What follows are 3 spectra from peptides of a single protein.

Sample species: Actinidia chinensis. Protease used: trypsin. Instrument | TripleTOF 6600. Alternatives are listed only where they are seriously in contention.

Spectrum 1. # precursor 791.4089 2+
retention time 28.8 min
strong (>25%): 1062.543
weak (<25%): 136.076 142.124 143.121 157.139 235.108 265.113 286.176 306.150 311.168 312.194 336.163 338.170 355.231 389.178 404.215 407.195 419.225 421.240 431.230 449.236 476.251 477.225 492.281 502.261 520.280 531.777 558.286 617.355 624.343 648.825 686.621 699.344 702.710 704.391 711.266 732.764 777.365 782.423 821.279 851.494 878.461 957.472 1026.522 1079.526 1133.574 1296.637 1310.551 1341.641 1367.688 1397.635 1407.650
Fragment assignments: 617.36 y5, 704.39 y6 +S, 878.46 y8 +SS, 1062.54 y10 +PS, 531.78 y10^2, 1133.57 y11 +A, 1296.64 y12 +Y, 648.83 y12^2, 699.34 y13^2 +T, 286.18 b3 +ALT, 449.24 b4 +Y, 520.28 b5 +A, 558.29 y11-18^2, 431.23 b4-18, 502.26 b5-18, 421.24 a4, 492.28 a5, 235.11 int(YA), 136.08 immonium Y
Likeliest peptide: ALTYAPSSSSEILSR
P(correct): 99%
Alternatives: n/a

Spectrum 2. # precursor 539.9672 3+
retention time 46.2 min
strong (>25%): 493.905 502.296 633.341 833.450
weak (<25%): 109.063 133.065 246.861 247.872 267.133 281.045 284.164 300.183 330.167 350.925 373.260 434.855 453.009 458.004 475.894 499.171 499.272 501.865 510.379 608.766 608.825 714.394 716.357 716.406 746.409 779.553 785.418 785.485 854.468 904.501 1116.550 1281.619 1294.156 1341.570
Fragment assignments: 373.26 y3 +VVR, 502.30 y4 +E, 633.34 y5 +M, 746.41 y6 +L, 833.45 y7 +S, 904.50 y8 +A, 330.17 b3 +DTI, 714.39 b7, 854.47 b9-18
Likeliest peptide: DTIASLLASLMEVVR
P(correct): 99%
Alternatives: n/a

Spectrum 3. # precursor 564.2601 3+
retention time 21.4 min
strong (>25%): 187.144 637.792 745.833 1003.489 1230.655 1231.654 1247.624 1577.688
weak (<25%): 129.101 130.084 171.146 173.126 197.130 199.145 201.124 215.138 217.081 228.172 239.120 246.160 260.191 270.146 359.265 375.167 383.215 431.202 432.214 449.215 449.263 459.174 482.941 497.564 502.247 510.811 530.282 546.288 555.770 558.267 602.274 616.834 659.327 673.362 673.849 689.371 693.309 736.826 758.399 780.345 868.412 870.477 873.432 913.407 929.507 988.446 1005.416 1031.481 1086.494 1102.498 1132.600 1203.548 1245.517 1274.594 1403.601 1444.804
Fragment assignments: 246.16 y2 +AR, 383.22 y3 +H, 530.28 y4 +F, 659.33 y5 +E, 758.40 y6 +V, 873.43 y7 +D, 988.45 y8 +D, 1102.50 y9 +N, 1203.55 y10 +T, 602.27 y10^2, 1274.59 y11 +A, 637.79 y11^2, 1403.60 y12 +E, 745.83 y13^2 +S, 1577.69 y14 +S, 201.12 b2 +LS, 693.31 y12-18^2, 736.83 y13-18^2, 780.35 y14-18^2, 270.15 b3-18, 173.13 a2, 558.27 precursor-18^3, 459.17 int(DDVE)
Likeliest peptide: LSSEATNDDVEFHAR
P(correct): 99%
Alternatives: n/a

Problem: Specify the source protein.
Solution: Actin cytoskeleton-regulatory complex protein (CEY00_Acc33220, A0A2R6P4N0).

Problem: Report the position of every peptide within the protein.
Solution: LSSEATNDDVEFHAR (205-219), ALTYAPSSSSEILSR (226-240), DTIASLLASLMEVVR (555-569).

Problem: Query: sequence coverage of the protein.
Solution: Coverage = 45/1203 residues = 4%.